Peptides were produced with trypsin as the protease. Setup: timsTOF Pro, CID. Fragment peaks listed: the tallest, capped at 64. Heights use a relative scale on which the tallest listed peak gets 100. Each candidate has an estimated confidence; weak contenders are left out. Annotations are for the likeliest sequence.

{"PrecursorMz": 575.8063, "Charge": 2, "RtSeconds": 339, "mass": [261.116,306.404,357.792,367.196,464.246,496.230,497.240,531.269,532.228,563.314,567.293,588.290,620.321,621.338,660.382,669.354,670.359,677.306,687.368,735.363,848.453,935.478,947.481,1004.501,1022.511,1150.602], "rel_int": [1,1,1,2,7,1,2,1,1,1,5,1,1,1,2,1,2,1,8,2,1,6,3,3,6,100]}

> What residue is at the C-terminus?
Residue: lysine (K).

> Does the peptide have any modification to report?
No.

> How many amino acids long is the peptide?
Its length is 11 residues.

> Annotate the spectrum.
ion	m/z
y3	367.20
y4	464.25
b5	531.27
y5	563.31
precursor-NH3^2+	567.29
b6	588.29
b7-H2O	669.35
b7	687.37
y7	735.36
y8	848.45
y9	935.48
b9	947.48
b10	1004.50
y10	1022.51
precursor	1150.60

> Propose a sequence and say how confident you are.
KSSIDGVPYGK - 0.99

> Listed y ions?
y3, y4, y5, y7, y8, y9 and y10.

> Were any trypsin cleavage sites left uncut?
1 found, after K1.

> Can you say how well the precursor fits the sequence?
That is an error of -4.3 ppm, since the calculated m/z is 575.8088.